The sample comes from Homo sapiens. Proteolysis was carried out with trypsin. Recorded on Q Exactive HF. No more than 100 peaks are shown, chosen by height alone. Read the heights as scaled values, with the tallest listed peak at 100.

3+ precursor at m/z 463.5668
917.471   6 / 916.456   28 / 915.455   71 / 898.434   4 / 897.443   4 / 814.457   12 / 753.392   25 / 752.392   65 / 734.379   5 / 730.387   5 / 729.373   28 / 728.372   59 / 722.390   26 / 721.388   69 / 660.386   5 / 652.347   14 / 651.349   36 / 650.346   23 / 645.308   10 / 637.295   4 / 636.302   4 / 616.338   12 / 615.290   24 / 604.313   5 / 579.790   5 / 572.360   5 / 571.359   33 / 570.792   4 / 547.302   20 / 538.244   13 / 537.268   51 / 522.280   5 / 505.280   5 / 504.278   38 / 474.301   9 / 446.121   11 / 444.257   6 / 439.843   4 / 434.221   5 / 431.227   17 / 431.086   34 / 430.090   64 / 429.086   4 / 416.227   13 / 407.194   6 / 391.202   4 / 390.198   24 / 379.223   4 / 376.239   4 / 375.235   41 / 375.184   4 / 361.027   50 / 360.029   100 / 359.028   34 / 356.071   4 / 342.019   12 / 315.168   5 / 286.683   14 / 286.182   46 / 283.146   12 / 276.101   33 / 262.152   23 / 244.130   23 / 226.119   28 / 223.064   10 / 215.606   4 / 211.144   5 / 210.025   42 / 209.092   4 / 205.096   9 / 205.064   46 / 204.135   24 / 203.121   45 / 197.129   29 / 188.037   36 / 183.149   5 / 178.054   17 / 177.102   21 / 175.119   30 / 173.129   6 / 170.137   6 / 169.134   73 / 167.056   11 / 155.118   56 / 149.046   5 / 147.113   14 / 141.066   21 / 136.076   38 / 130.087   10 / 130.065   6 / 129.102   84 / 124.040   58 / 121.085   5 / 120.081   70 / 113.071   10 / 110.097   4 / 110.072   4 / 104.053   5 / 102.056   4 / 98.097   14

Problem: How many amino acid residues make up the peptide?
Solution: Its length is 11 residues.

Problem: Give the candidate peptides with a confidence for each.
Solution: VMDKYTFELSR
Estimated confidence: 0.99

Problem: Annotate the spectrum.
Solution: 102.056 E immonium, 104.053 M immonium, 120.081 F immonium, 121.085 F immonium isotope, 136.076 Y immonium, 175.119 y1, 203.121 a2, 244.130 y4-NH3^2+, 262.152 y2, 375.235 y3, 376.239 y3 isotope, 407.194 internal DKY, 504.278 y4, 505.280 y4 isotope, 522.280 y8^2+, 570.792 y9-H2O^2+, 579.790 y9^2+, 636.302 y10-H2O^2+, 637.295 b5, 645.308 y10^2+, 651.349 y5, 652.347 y5 isotope, 734.379 y6-H2O, 752.392 y6, 753.392 y6 isotope, 897.443 y7-H2O, 898.434 y7-NH3, 915.455 y7, 916.456 y7 isotope